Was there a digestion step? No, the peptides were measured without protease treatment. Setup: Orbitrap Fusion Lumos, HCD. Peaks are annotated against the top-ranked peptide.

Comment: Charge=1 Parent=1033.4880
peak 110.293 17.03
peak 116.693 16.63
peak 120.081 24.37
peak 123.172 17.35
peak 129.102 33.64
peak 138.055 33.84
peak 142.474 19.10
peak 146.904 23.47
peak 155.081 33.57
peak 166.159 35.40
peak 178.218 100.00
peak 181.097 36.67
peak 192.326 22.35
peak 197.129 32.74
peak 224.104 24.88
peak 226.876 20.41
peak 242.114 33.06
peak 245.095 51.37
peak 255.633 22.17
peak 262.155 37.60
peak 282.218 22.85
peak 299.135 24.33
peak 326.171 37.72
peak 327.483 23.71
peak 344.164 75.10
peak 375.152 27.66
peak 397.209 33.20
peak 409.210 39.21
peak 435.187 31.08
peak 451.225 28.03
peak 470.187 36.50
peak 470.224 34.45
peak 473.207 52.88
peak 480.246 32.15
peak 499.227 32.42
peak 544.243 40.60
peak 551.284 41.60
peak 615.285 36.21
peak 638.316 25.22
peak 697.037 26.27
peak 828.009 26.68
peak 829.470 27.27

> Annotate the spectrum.
b3 344.164 | b4 473.207 | b2 245.095 | b6-CH4SO 551.284 | b5 544.243 | b4-CH4SO 409.210 | b2-CH4SO 181.097 | b6 615.285 | b5-CH4SO 480.246 | b7-CH4SO 638.316

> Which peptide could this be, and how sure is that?
M(ox)PVEAASEAL
Reliability: 98%

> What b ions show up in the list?
b2, b3, b4, b5 and b6.